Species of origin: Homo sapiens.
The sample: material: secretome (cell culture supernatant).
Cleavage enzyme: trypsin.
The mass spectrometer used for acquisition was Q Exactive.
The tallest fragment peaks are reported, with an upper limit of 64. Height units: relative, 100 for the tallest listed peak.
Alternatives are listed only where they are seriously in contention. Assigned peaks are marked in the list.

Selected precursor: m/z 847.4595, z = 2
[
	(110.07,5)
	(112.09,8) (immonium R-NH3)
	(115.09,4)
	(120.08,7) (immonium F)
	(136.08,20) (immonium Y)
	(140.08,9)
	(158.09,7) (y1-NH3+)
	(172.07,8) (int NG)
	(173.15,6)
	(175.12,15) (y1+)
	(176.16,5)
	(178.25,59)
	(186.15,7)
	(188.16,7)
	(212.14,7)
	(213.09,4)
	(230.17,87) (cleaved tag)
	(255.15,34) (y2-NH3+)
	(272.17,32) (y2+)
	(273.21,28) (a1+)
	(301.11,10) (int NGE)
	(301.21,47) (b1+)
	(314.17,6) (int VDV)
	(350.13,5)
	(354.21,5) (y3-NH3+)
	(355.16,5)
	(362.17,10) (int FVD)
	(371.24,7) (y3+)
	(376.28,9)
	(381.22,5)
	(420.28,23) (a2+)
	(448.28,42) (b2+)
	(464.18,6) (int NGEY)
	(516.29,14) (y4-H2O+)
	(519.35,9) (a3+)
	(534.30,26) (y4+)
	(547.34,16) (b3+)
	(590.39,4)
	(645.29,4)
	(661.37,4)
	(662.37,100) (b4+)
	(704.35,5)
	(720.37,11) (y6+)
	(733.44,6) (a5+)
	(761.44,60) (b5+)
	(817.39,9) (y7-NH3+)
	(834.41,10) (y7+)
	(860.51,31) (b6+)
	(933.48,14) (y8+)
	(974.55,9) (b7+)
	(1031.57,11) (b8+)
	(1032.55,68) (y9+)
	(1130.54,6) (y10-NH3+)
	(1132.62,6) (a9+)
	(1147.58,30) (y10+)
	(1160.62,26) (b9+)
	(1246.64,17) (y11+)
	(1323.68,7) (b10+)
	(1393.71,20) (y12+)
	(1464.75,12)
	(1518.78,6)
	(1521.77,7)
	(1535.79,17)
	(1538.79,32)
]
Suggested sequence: [+229.1629]-AFVDVVNGEYVPR (high)
Chemical formula: C75[13C]4H121N18[15N]O22
Precursor error: +0.4 ppm
Cleavages seen: 12 of 12
Source protein: Unconventional prefoldin RPB5 interactor 1 (URI1, O94763)
Order taken from the database: none